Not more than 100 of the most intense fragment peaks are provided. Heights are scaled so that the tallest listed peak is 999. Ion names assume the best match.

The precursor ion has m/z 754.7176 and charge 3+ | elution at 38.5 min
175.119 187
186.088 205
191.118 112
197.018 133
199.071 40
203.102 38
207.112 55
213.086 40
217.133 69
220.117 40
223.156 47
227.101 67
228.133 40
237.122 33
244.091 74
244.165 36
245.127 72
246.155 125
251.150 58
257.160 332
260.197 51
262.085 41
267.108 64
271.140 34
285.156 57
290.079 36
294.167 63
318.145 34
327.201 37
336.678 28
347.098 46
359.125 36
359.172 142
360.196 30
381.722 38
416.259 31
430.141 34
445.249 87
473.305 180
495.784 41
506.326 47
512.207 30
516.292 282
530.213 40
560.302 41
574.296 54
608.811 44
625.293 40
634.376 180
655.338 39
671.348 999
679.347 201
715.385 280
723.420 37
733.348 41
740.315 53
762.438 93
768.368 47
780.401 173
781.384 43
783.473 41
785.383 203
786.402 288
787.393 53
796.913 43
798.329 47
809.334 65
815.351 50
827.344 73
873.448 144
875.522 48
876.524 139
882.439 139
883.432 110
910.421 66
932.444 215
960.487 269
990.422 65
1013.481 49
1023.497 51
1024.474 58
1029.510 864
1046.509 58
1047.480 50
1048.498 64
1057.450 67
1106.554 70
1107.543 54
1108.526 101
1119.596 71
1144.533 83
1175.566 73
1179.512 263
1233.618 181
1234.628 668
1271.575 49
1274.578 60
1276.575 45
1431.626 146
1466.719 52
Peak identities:
- 175.12: y1 +R
- 246.16: y2 +A
- 445.25: y4 +AQ
- 574.30: y5 +E
- 671.35: y6 +P
- 785.38: y7 +N
- 932.44: y8 +F
- 1029.51: y9 +P
- 1144.53: y10 +D
- 294.17: b2 +HR
- 506.33: b4 +VI
- 634.38: b5 +Q
- 762.44: b6 +Q
- 381.72: b6 2+
- 875.52: b7 +L
- 1233.62: b10 +NED
- 768.37: y7-NH3
- 608.81: b10-NH3 2+
- 787.39: b13-H2O 2+
- 271.14: int. AQA
- 359.17: int. PFN
Peptide candidates: {"HRVIQQLNEDPFNPEAQAR": "99%"}
Mods: none | Elemental formula: C97H152N32O31 | Calculated monoisotopic mass: 2261.1301 Da | Explained intensity: 35% | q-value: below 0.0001 | Protein match: DNA damage-inducible protein 1 (SMACR_01698, A0A8S8ZYK0) | Protein positions: 157-175 | Neutral mass: 2261.131 Da | Residues whose order the peaks leave open: H1-R2, V3-I4, N8-E9, A16-Q17
Apparently also in the isolation window: AGGVC[+57.0215]EGTVC[+57.0215]YSGDM[+15.9949]LNPTKK (3+, m/z 754.00): b3 186.09, b4 285.16, y4 473.31, y10 1106.55

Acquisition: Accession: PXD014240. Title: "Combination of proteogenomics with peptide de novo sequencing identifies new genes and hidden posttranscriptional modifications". Sample source (organism): Sordaria macrospora. Recorded for this sample: strain: R19027 (wild type); genotype: wild type; genome: PRJNA391581; material: mycelium; time: 7 days; medium: BMM liquid medium; method: trypsin digestion, pH 8. Peptides were generated by digestion with trypsin.